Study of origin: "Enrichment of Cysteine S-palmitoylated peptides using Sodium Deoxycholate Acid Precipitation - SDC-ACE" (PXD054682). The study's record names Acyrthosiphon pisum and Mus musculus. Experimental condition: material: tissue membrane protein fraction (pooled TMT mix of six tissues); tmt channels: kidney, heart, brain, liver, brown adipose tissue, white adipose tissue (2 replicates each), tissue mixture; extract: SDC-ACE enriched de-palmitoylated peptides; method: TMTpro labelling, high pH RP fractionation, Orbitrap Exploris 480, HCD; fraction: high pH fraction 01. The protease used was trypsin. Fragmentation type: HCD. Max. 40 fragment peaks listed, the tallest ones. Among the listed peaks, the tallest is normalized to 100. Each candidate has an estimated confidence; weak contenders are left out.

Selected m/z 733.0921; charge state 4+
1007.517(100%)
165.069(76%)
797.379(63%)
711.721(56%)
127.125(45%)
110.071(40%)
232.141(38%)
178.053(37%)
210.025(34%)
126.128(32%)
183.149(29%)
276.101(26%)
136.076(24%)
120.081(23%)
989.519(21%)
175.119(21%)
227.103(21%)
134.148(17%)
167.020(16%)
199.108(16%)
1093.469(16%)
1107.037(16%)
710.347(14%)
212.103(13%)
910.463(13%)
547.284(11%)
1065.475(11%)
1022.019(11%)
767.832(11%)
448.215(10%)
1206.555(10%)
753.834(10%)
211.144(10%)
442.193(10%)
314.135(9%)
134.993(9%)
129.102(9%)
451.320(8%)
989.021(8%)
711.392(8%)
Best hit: M[+15.9949]QPESQPSDTSHLW[+31.9898]HIPISYVTDGR
Conf.: 35%
Neutral mass: 2928.339 Da
Marked peaks: 175.119 is y_1, 232.141 is y_2, 448.215 is y_4, 547.284 is y_5, 710.347 is y_6, 797.379 is y_7, 910.463 is y_8, 1007.517 is y_9, 1107.037 is y_19²⁺, 276.101 is b_2, 212.103 is b_2-CH4SO, 183.149 is internal IP-CO, 199.108 is internal PE-CO, 211.144 is internal IP, 227.103 is internal PE, 314.135 is internal PES, 442.193 is internal QPES, 110.071 is imm H, 136.076 is imm Y